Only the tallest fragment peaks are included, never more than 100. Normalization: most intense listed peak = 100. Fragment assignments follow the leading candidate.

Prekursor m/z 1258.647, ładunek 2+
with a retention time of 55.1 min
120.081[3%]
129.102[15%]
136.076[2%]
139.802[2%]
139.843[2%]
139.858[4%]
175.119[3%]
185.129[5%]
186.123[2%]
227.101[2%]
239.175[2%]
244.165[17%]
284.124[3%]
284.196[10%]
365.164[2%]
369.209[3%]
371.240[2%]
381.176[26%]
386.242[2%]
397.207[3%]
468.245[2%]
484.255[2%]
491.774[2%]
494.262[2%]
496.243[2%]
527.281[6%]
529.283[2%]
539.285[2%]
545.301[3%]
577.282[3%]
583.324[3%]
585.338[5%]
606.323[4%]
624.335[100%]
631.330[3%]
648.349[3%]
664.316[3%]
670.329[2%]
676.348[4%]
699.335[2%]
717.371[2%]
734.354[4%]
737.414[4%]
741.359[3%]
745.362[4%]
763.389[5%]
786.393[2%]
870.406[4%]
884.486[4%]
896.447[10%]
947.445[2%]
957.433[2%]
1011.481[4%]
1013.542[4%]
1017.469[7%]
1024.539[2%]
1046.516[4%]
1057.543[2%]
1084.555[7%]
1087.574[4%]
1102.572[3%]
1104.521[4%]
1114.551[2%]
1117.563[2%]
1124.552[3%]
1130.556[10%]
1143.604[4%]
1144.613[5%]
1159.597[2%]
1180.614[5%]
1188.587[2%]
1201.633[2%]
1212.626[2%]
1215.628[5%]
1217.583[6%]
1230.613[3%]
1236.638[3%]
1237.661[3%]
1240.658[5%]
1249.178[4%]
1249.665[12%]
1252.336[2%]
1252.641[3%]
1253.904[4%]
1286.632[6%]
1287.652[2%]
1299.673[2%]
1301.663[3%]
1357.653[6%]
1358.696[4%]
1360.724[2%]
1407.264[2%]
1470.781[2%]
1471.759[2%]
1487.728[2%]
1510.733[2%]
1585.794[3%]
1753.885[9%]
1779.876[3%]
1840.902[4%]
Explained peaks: y2 = 244.165, y5 = 527.281, y6 = 624.335, y7 = 737.414, y8 = 884.486, y9 = 1013.542, y10 = 1084.555, y11 = 1215.628, y12 = 1286.632, y14 = 1470.781, y15 = 1585.794, y17 = 1753.885, y18 = 1840.902, b2 = 185.129, b3 = 284.196, b6 = 529.283, b7 = 676.348, b8 = 763.389, b11 = 1046.516, b12 = 1159.597, b13 = 1230.613, b14 = 1301.663, b18 = 1779.876, y1-H2O = 129.102, y6-H2O = 606.323, y13-H2O^2 = 670.329, b8-H2O = 745.362, b13-H2O = 1212.626, int. PAD = 284.124, int. PPAD = 381.176, int. PADL = 397.207, int. PADLA = 468.245, int. PADLAA = 539.285, imm(F) = 120.081
Top hit: LAVMGGFSPADLAAMAEFIPPADPK
Reliability: probable, 90%
Modifications: none
Monoisotopic mass: 2515.2491 Da
Bonds covered: 17 of 24
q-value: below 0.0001
Protein: Uncharacterized protein (Amuc_0464, B2UNJ0)
Protein's organism: Akkermansia muciniphila
Observed mass: 2515.279 Da

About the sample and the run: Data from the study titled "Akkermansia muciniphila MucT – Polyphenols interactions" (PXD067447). The sample was prepared from Akkermansia muciniphila ATCC BAA-835. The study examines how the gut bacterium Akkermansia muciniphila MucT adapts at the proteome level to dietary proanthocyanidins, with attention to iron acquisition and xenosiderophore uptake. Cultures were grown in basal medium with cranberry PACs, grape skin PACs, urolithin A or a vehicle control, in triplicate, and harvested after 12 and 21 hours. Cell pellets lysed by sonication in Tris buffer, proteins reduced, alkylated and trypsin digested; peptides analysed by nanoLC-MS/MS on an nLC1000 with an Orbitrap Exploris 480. Experimental condition: strain: MucT (ATCC BAA-835); material: cells; medium: basal medium; treatment: vehicle control; time: 21 h. Peptides were produced with trypsin as the protease. Setup: Orbitrap Exploris 480, HCD.